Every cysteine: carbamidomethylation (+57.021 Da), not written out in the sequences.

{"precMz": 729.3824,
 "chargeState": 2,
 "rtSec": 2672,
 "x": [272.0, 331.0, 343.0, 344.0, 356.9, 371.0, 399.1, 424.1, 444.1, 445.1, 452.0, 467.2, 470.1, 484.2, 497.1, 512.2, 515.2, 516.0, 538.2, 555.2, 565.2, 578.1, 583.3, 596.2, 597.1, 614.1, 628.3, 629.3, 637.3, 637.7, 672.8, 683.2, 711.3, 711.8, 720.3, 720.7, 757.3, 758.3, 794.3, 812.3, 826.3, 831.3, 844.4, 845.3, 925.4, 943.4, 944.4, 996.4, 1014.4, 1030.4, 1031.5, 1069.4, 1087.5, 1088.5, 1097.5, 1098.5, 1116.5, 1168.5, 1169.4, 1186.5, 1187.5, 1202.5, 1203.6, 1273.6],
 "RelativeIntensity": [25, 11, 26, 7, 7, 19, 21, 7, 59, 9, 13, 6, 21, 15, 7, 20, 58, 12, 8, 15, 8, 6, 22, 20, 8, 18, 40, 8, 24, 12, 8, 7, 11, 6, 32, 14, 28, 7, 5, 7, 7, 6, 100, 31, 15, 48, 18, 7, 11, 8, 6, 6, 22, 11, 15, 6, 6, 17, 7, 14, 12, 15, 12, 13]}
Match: IAADGSVSEIATAPR [likely] / IAADGSVSELATAPR [unlikely]
Assigned peaks (best match): y2 +PR (272.0) | y3 +A (343.0) | y4 +T (444.1) | y6 +IA (628.3) | y7 +E (757.3) | y8 +S (844.4) | y9 +V (943.4) | y10 +S (1030.4) | y11 +G (1087.5) | y12 +D (1202.5) | y13 +A (1273.6) | y13++ (637.3) | y14++ +A (672.8) | b4 (371.0) | b7 +GSV (614.1) | b11 (1014.4) | b13 +TA (1186.5) | y8-H2O (826.3) | y11-H2O (1069.4) | b7-H2O (596.2) | b8-H2O (683.2) | b9-H2O (812.3) | b11-H2O (996.4) | b12-H2O (1097.5) | b13-H2O (1168.5) | y5 or b6 (515.2) | b10-H2O or y9-H2O (925.4) | p-H2O++ (720.3) | y4 isotope (445.1) | b7-H2O isotope (597.1) | y6 isotope (629.3) | y7 isotope (758.3) | y8 isotope (845.3) | y9 isotope (944.4) | y10 isotope (1031.5) | y11 isotope (1088.5) | b13-H2O isotope (1169.4) | b13 isotope (1187.5) | y12 isotope (1203.6)

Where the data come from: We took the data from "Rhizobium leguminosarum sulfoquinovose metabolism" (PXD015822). Biological source: Rhizobium cf. leguminosarum. The sample: material: whole cell lysate; treatment: sulfoquinovose. The enzyme used for digestion was trypsin. Recorded with CID fragmentation (instrument: LTQ Orbitrap Elite). Fragment tolerance: 0.5 m/z.